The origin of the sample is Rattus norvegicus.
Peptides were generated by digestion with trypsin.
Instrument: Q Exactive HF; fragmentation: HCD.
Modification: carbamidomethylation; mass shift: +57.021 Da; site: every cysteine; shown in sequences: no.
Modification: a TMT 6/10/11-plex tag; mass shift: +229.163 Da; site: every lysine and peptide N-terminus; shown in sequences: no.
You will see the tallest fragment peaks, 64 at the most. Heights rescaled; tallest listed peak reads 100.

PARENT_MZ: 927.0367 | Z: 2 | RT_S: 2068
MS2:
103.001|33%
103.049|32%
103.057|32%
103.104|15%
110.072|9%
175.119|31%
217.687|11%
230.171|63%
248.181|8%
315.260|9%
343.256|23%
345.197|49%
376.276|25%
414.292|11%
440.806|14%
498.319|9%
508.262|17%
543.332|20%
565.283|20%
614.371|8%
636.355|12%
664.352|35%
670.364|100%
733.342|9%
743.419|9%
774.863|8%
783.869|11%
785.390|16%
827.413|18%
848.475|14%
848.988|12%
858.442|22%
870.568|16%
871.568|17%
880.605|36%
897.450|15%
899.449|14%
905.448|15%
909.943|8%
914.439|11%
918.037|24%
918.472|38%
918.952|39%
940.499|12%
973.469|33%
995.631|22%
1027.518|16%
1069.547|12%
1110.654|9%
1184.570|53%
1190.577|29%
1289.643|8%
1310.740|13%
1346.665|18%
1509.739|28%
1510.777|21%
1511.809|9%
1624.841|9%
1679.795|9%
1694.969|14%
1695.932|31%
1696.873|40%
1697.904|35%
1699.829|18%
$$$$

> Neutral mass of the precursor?
1852.059 Da. Working: subtract the proton mass 1.00728 from the m/z, then multiply by 2.

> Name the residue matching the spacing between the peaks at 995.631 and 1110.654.
The separation is 115.023, consistent with aspartate (D) at residue mass 115.027.

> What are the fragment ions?
y1+ +K (376.28); y3+ +FK (880.61); y4+ +D (995.63); y5+ +D (1110.65); y7+ +AE (1310.74); b1+ +L (343.26); b2+ +A (414.29); b3+ +E (543.33); b4+ +A (614.37); b5+ +E (743.42); b6+ +D (858.44); b7+ +D (973.47); a1+ (315.26); parent-H2O++ (918.04); whole tag (230.17)

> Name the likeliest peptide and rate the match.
{"LAEAEDDFKK": "confident"}
Apparently also in the isolation window: DYGVYLEDSGHTLR, charge 2, m/z 927.47; its peaks: y1+ (175.12); b2+ (508.26); b3+ (565.28); b4+ (664.35); y6+ (670.36); y7+ (785.39); b5+ (827.41); y8+ (914.44); b6+ (940.50); y9+ (1027.52); b7+ (1069.55); b8+ (1184.57); y10+ (1190.58); y11+ (1289.64); y12+ (1346.67); y13+ (1509.74)